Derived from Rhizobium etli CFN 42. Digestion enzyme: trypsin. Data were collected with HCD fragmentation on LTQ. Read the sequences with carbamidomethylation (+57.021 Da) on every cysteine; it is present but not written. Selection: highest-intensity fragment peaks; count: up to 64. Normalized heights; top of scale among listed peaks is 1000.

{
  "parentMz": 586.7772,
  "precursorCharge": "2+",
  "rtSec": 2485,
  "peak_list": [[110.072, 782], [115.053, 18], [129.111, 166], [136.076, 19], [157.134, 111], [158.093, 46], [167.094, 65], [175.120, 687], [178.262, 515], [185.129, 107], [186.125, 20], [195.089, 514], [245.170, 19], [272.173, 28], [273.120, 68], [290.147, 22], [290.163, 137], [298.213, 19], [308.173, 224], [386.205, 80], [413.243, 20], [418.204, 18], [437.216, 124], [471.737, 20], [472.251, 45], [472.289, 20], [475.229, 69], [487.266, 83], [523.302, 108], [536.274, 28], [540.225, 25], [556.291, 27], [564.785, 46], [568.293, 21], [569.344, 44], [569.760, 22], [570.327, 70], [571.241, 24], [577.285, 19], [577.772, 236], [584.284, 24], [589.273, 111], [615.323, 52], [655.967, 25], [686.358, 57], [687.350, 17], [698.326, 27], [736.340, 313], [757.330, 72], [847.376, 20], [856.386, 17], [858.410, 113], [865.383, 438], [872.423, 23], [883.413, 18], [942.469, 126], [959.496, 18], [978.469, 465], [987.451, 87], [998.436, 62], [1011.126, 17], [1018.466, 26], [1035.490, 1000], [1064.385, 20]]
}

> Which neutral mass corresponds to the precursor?
Computed: 1171.540 Da. Method: (m/z − 1.00728) × 2.

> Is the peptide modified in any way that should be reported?
No reportable modification.

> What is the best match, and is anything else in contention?
HGIEFNGGADR - 99%

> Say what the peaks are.
175.12 is y1; 290.15 is y2; 418.20 is y4; 475.23 is y5; 589.27 is y6; 736.34 is y7; 865.38 is y8; 978.47 is y9; 1035.49 is y10; 195.09 is b2; 308.17 is b3; 437.22 is b4; 584.28 is b5; 698.33 is b6; 883.41 is b9; 998.44 is b10; 158.09 is y1-NH3; 273.12 is y2-NH3; 847.38 is y8-H2O; 1018.47 is y10-NH3; 290.16 is b3-H2O; 167.09 is a2; 556.29 is a5; 577.77 is precursor-H2O^2+; 110.07 is imm H

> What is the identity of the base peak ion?
The peak at m/z 1035.490 comes from y10, that is, the last 10 residues (GIEFNGGADR), charge 1+.

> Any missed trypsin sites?
No missed sites.

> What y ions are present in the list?
y1, y2, y4, y5, y6, y7, y8, y9 and y10.

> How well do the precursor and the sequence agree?
The m/z should be 586.7758 in theory, so the error is +2.4 ppm.